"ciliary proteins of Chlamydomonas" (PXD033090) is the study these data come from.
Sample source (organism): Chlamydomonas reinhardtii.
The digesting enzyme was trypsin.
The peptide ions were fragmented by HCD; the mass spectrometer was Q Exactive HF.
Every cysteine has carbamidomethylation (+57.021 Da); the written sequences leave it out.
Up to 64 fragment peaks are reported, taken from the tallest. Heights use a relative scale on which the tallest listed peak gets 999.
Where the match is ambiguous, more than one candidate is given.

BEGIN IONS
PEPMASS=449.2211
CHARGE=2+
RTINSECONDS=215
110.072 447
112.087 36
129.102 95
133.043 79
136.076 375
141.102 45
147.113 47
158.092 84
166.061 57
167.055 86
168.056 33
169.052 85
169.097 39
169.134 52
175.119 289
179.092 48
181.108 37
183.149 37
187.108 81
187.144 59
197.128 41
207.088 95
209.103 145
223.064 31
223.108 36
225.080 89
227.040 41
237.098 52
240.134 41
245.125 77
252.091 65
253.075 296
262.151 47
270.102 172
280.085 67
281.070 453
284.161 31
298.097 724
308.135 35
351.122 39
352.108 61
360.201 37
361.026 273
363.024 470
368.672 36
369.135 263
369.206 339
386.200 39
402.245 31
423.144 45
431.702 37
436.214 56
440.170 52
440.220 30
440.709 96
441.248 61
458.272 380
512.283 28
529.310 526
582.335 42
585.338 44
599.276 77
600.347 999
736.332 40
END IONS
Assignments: Imm-H = 110.072, Imm-R-NH3 = 112.087, a1 = 133.043, AP-CO internal = 141.102, y1-NH3 = 158.092, AP internal = 169.097, PV-CO internal = 169.134, y1 = 175.119, HA-CO internal = 181.108, VS internal = 187.108, PV internal = 197.128, HA internal = 209.103, AAP internal = 240.134, y2-NH3 = 245.125, y2 = 262.151, a2 = 270.102, b2-H2O = 280.085, PVS internal = 284.161, b2 = 298.097, b3-H2O = 351.122, y7-H2O²⁺ = 360.201, b3 = 369.135, y7²⁺ = 369.206, b4 = 440.170, prec-H2O²⁺ = 440.220, prec-NH3²⁺ = 440.709, y4-NH3 = 441.248, y4 = 458.272, y5-NH3 = 512.283, y5 = 529.310, y6-H2O = 582.335, y6 = 600.347
Candidate peptides:
* CHAAPVSR [confident, 99%]
Modified residues: only the fixed ones; Matched intensity: 62%; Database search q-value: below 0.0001; Measured neutral mass: 896.428 Da; Order taken from the database: P5-V6